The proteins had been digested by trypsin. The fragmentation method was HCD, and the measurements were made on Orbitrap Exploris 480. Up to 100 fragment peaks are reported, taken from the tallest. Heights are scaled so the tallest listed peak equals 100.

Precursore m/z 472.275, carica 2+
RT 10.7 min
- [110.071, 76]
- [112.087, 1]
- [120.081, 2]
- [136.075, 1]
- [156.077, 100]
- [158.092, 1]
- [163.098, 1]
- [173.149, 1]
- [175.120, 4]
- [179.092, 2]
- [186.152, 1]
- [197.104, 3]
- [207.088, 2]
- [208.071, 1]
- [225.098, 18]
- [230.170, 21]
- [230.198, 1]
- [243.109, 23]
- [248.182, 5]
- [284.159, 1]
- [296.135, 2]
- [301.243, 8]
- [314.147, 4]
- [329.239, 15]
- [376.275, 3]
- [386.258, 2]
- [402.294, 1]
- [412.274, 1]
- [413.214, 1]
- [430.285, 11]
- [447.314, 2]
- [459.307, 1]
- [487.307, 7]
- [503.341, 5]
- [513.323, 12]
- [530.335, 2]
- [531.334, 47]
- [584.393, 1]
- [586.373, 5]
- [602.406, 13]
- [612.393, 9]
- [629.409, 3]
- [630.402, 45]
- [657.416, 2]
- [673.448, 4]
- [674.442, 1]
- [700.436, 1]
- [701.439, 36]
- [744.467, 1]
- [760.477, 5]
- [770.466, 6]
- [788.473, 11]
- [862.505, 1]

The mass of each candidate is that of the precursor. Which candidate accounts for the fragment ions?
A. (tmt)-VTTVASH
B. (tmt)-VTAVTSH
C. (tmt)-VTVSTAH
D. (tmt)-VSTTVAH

Option A: (tmt)-VTTVASH.

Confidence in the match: 99%
What each peak is: 110.07 H immonium | 156.08 y1 | 225.10 y2-H2O | 230.17 cleaved tag | 243.11 y2 | 296.14 y3-H2O | 301.24 a1 | 314.15 y3 | 329.24 b1 | 402.29 a2 | 412.27 b2-H2O | 413.21 y4 | 430.29 b2 | 503.34 a3 | 513.32 b3-H2O | 531.33 b3 | 602.41 a4 | 612.39 b4-H2O | 630.40 b4 | 673.45 a5 | 701.44 b5 | 760.48 a6 | 770.47 b6-H2O | 788.47 b6